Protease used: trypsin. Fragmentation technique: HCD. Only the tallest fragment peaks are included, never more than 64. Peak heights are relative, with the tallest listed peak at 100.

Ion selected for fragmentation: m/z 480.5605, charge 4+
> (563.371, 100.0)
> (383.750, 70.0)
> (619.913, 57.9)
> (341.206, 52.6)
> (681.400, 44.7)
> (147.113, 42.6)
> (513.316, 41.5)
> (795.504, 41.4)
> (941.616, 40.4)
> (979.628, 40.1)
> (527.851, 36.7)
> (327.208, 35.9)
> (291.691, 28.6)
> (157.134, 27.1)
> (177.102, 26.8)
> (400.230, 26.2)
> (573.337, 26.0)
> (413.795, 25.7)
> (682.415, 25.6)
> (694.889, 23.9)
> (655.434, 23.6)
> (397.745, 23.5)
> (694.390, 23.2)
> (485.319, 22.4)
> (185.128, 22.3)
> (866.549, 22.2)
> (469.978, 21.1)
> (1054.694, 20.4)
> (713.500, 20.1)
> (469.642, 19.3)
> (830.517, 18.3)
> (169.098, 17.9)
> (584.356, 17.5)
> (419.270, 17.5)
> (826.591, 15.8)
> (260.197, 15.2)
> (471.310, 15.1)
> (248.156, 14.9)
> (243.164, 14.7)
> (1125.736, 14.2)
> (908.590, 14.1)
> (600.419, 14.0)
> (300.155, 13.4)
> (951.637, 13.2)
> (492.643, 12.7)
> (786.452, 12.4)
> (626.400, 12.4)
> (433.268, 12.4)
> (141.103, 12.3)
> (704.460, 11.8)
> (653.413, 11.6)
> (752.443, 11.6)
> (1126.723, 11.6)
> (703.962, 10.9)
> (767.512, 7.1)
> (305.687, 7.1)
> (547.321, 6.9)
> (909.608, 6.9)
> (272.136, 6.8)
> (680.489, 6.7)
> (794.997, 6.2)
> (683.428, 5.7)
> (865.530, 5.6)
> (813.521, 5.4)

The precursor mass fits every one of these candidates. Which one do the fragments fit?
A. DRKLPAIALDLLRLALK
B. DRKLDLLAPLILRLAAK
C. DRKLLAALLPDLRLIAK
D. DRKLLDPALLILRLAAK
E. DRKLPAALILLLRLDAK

(A)
Series b and y, matched ions: 29 for A, 6 for B, 11 for C, 7 for D and 18 for E.

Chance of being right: 0.99
Peaks accounted for: PA-CO internal = 141.103, y1 = 147.113, AI-CO internal = 157.134, PA internal = 169.098, AI internal = 185.128, b4-H2O 2+ = 248.156, y2 = 260.197, b2 = 272.136, ALD internal = 300.155, b5 2+ = 305.687, b6 2+ = 341.206, b7 2+ = 397.745, b3 = 400.230, y7 2+ = 413.795, b8 2+ = 433.268, y13 3+ = 469.642, y13 3+ isotope = 469.978, y8 2+ = 471.310, a4 = 485.319, b13 3+ = 492.643, b4 = 513.316, y9 2+ = 527.851, b10 2+ = 547.321, y10 2+ = 563.371, y5 = 600.419, y11 2+ = 619.913, a6 = 653.413, y12 2+ = 655.434, b6 = 681.400, y13 2+ = 703.962, y13 2+ isotope = 704.460, y6 = 713.500, b14 2+ = 794.997, y7 = 826.591, b15 2+ = 830.517, b8 = 865.530, y8 = 941.616, y9 = 1054.694, y10 = 1125.736